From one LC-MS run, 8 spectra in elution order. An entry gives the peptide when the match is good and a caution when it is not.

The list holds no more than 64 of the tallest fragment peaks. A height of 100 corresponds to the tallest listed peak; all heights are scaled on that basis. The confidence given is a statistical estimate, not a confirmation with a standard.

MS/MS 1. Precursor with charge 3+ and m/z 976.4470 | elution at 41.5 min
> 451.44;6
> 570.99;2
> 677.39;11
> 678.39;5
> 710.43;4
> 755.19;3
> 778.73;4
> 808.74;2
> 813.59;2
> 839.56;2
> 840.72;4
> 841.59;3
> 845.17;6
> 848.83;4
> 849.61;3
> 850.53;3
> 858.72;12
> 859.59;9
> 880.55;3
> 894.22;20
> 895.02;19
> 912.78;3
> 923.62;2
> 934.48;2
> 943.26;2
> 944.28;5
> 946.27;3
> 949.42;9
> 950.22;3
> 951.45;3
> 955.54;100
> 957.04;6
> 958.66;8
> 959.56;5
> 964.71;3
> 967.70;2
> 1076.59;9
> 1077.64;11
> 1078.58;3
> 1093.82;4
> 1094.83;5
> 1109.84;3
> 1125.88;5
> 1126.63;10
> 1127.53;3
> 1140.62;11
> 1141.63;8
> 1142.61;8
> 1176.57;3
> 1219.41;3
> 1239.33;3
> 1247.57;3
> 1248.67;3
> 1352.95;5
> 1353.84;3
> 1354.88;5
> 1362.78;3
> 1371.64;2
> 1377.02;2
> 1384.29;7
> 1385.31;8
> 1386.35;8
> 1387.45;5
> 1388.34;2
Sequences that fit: {"(tmtpro)-GEGEPC(cam)GGGAAGGGHC(cam)AP(ox)GMEC(cam)VK(tmtpro) isolated at M+1": "70%", "(tmtpro)-GEGEPC(cam)GGGAAGGGHC(cam)APGM(ox)EC(cam)VK(tmtpro) isolated at M+1": "30%"}
Same sequence; the site is what is uncertain.
Ions assigned, assuming the first:
- y1, 451.44
- b4, 677.39
- b4 isotope, 678.39
- y3, 710.43
- y4, 839.56
- b16++, 858.72
- b17++, 894.22
- b6, 934.48
- y7, 1140.62
- y7 isotope, 1141.63
- b10, 1176.57
- b11, 1247.57
- y9, 1371.64

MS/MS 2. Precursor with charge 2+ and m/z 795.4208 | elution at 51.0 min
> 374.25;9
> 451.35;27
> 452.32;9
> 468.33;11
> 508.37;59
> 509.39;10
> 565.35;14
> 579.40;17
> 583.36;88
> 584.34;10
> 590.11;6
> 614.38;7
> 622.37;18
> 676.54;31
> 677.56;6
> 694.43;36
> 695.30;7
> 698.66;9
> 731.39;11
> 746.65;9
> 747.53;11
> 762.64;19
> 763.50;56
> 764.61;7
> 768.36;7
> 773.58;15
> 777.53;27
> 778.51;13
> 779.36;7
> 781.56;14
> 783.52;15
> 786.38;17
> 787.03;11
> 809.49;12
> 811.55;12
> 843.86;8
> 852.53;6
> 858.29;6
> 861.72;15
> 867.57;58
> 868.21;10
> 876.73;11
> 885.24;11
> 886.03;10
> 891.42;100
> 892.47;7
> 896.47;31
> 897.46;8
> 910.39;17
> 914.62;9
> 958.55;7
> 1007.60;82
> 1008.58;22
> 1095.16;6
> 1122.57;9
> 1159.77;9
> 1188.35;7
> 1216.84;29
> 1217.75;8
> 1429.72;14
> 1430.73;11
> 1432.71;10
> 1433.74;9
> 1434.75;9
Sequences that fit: {"(tmtpro)-YDPTN(deam)ENK(tmtpro)": "99%"}
Mass error: +2.5 ppm; Order not shown by the fragments: E6-N7
Ions assigned:
- y1, 451.35
- y1 isotope, 452.32
- b1, 468.33
- y2 or b2-H2O, 565.35
- b2, 583.36
- b2 isotope, 584.34
- y3, 694.43
- y3 isotope, 695.30
- b4-H2O, 763.50
- b4-H2O isotope, 764.61
- b4, 781.56
- parent-H2O++, 786.38
- y4, 809.49
- b5, 896.47
- b5 isotope, 897.46
- y5, 910.39
- y6, 1007.60
- y6 isotope, 1008.58
- y7, 1122.57

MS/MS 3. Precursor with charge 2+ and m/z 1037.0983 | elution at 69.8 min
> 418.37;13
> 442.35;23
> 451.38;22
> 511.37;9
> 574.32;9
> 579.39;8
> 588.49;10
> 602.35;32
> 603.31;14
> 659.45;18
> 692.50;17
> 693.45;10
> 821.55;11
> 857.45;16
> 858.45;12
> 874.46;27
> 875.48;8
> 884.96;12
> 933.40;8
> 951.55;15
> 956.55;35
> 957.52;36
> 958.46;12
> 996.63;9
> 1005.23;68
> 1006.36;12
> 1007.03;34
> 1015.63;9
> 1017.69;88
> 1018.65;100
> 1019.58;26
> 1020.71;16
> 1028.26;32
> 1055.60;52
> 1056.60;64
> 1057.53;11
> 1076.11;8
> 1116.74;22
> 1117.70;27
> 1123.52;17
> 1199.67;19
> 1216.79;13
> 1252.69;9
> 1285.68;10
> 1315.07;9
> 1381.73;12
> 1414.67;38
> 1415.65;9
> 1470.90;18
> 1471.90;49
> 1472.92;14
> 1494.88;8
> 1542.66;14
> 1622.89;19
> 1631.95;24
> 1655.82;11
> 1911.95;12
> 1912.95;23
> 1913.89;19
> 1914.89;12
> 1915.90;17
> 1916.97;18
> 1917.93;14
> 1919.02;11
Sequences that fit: {"(tmtpro)-HC(cam)PSAVVPVELQK(tmtpro) isolated at M+1": "98%"}
Order not shown by the fragments: P3-A5, P8-V9
Ions assigned:
- b1, 442.35
- y1, 451.38
- a2, 574.32
- y2, 579.39
- b2, 602.35
- b2 isotope, 603.31
- y3, 692.50
- y3 isotope, 693.45
- y4, 821.55
- b5, 857.45
- b6, 956.55
- y6, 1017.69
- b7, 1055.60
- y7, 1116.74
- y11, 1470.90

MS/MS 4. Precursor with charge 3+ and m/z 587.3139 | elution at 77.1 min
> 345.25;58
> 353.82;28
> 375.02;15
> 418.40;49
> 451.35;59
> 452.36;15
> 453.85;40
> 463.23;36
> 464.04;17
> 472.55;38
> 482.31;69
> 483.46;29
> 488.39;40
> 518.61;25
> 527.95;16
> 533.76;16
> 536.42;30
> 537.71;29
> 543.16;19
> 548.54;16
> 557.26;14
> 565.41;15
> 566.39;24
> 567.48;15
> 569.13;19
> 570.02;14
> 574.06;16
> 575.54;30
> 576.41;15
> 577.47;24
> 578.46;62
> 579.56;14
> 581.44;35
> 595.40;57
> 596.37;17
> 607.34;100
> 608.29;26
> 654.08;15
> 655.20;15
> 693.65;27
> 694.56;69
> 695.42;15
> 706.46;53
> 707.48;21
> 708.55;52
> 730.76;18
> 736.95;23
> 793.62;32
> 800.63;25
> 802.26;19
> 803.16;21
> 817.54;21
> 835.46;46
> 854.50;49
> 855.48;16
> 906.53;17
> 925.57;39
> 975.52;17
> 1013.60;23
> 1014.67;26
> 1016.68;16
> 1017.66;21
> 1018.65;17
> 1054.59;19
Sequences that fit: {"(tmtpro)-C(cam)AAVEAC(cam)VLHGLR": "99%"}
Mass error: +0.3 ppm; Cleavage: one end was not made by the enzyme; Order not shown by the fragments: C1-A2
Ions assigned:
- y3, 345.25
- b6++, 453.85
- y8++, 463.23
- y4, 482.31
- y4 isotope, 483.46
- y9++, 527.95
- b7++, 533.76
- b2, 536.42
- y10++ or y5-H2O, 577.47
- parent-H2O+++, 581.44
- y5, 595.40
- y5 isotope, 596.37
- b3, 607.34
- b3 isotope, 608.29
- y6, 694.56
- y6 isotope, 695.42
- b4, 706.46
- b4 isotope, 707.48
- b10++, 708.55
- b11++, 736.95
- b12++, 793.62
- b5, 835.46
- y7, 854.50
- y7 isotope, 855.48
- b6, 906.53
- y8, 925.57
- y9, 1054.59

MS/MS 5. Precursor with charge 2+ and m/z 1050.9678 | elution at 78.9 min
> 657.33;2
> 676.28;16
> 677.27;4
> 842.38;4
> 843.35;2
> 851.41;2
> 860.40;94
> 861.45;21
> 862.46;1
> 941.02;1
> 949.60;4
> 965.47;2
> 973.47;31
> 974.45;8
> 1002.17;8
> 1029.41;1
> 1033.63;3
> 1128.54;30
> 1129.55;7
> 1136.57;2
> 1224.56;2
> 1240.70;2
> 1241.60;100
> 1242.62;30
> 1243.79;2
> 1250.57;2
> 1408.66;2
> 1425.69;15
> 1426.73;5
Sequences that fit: {"(tmtpro)-C(cam)QEENYLPSPC(cam)QSGQ": "90%"}
Mass error: -0.1 ppm; Cleavage: one end was not made by the enzyme; Order not shown by the fragments: C1-E4, P8-S9, P10-Q15
Ions assigned:
- y6, 676.28
- y6 isotope, 677.27
- y8-H2O, 842.38
- b4, 851.41
- y8, 860.40
- y8 isotope, 861.45
- b5, 965.47
- y9, 973.47
- y9 isotope, 974.45
- b6, 1128.54
- b6 isotope, 1129.55
- y10, 1136.57
- b7-NH3, 1224.56
- b7, 1241.60
- b7 isotope, 1242.62
- b9-NH3, 1408.66
- b9, 1425.69
- b9 isotope, 1426.73

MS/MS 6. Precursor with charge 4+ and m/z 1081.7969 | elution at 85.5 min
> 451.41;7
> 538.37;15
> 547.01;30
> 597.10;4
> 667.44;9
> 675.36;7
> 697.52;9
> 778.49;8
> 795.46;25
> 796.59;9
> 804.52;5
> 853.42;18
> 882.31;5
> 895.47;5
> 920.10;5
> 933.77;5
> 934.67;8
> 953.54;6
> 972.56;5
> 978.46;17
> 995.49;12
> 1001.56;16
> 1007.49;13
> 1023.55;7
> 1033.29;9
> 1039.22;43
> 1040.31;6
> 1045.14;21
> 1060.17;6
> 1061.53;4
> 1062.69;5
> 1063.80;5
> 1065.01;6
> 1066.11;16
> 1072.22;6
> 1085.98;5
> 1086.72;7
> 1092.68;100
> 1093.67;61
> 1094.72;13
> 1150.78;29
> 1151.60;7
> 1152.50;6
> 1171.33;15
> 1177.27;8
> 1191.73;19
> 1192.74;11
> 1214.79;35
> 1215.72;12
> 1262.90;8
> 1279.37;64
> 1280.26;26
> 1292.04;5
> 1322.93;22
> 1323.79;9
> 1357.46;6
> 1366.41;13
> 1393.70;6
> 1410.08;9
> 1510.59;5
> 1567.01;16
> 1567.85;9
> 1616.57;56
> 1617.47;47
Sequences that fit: {"(tmtpro)-SEMENQEQIEESK(tmtpro)EQESSSGGSLVPTVQESK(tmtpro) isolated at M+1": "85%", "none of these": "15%"}
Order not shown by the fragments: S1-N5, E7-I9, E10-K13, G20-L23, P25-V27
Ions assigned:
- y1, 451.41
- y2, 538.37
- y7++, 547.01
- y3, 667.44
- b9++, 697.52
- y4-NH3, 778.49
- y4, 795.46
- y4 isotope, 796.59
- b5, 895.47
- y6-NH3, 978.46
- y6 or a6, 995.49
- b6, 1023.55
- b13++, 1085.98
- y7, 1092.68
- y7 isotope, 1093.67
- b14++, 1150.78
- y8, 1191.73
- y8 isotope, 1192.74
- b15++, 1214.79
- b16++, 1279.37
- b17++, 1322.93
- b18++, 1366.41
- b9, 1393.70
- b19++, 1410.08
- b23++, 1567.01
- b24++, 1616.57

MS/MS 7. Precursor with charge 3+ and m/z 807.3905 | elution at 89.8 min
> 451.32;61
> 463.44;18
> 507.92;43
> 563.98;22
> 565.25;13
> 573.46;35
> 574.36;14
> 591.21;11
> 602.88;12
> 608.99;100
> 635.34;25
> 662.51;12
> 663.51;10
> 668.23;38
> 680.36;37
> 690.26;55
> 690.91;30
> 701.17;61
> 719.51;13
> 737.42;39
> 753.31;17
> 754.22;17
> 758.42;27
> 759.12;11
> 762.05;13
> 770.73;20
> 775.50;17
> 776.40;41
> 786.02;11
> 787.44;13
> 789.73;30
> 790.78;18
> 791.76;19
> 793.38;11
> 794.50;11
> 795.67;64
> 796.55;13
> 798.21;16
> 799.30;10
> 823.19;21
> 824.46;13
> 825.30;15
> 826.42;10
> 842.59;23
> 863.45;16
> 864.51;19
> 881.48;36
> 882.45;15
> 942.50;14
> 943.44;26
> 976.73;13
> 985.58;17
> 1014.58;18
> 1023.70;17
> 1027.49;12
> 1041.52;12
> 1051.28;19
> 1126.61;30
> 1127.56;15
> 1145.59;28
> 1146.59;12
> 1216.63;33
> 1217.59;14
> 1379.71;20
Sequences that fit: {"(tmtpro)-SGMYTVAMAYC(cam)GSGN(deam)NK(tmtpro)": "80%", "(tmtpro)-SGMYTVAMAYC(cam)GSGNN(deam)K(tmtpro)": "15%"}
Same sequence; the site is what is uncertain.
Ions assigned, assuming the first:
- y1, 451.32
- b7++, 507.92
- y2, 565.25
- b8++, 573.46
- y8++, 602.88
- b9++, 608.99
- y3, 680.36
- b10++, 690.26
- y4, 737.42
- y5, 824.46
- b13++, 842.59
- y6-H2O, 863.45
- y6, 881.48
- y6 isotope, 882.45
- b6, 943.44
- b16++, 985.58
- b7, 1014.58
- y7, 1041.52
- b8, 1145.59
- b8 isotope, 1146.59
- b9, 1216.63
- b9 isotope, 1217.59
- b10, 1379.71

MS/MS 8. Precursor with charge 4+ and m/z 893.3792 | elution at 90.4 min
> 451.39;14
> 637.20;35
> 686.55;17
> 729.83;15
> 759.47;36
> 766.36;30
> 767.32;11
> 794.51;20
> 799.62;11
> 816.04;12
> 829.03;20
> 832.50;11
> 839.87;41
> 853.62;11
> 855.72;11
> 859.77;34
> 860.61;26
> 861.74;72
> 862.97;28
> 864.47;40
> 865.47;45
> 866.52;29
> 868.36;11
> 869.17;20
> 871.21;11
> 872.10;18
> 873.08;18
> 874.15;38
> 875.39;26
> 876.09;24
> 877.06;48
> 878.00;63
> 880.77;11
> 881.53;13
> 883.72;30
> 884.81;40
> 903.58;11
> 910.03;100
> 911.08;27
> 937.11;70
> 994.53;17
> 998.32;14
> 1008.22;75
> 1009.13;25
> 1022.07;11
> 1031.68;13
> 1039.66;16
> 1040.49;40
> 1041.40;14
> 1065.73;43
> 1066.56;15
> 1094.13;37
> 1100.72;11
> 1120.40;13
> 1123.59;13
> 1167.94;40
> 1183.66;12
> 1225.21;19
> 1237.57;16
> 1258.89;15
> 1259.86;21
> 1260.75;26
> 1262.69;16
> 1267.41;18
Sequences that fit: {"(tmtpro)-GNC(cam)FC(cam)YGHASEC(cam)APVDGFNEEVEGMVHGH": "99%"}
Mass error: +1.7 ppm; Cleavage: one end was not made by the enzyme; Order not shown by the fragments: G1-A9, C12-A13, P14-V15, G24-H27, G28-H29
Ions assigned:
- y6, 637.20
- b9++, 686.55
- b10++, 729.83
- y7, 766.36
- y7 isotope, 767.32
- b11++, 794.51
- y8, 865.47
- y8 isotope, 866.52
- y16++, 877.06
- b13++, 910.03
- y9, 994.53
- b15++, 1008.22
- b16++, 1065.73
- b17++, 1094.13
- y20++, 1100.72
- b27+++, 1120.40
- y10, 1123.59
- b18++, 1167.94
- y11, 1237.57

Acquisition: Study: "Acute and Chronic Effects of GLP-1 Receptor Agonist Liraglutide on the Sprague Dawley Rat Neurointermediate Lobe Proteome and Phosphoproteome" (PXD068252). Organism of origin: Rattus norvegicus. Conditions of this sample: material: neurointermediate lobe of pituitary; strain: Sprague Dawley; fraction: 12. The protease used was trypsin. Data were collected with CID fragmentation on Orbitrap Fusion Lumos. Fragment tolerance: 0.5 m/z.